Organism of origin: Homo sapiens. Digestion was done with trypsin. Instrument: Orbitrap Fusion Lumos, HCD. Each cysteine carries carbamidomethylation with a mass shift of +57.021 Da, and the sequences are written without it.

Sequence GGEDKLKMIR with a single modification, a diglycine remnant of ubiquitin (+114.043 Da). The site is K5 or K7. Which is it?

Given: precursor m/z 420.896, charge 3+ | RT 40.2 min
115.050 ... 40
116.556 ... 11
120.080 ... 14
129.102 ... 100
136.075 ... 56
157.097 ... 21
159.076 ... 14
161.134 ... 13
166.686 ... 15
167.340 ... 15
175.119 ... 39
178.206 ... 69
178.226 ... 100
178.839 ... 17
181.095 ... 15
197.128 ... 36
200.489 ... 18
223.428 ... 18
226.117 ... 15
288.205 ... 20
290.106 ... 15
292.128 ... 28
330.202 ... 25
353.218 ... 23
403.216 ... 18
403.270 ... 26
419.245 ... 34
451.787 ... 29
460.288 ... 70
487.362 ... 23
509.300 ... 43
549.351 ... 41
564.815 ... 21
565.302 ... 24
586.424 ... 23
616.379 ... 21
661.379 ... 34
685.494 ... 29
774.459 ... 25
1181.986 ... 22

y4 at 661.379 and y5 at 774.459: consistent with K7, not with K5. The site turns out to be K7: GGEDKLK(gg)MIR.

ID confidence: 98%
What each peak is: 175.119 = y1; 288.205 = y2; 419.245 = y3; 661.379 = y4; 774.459 = y5; 451.787 = y6 2+; 509.300 = y7 2+; 115.050 = b2; 564.815 = y8-H2O 2+; 565.302 = y8-NH3 2+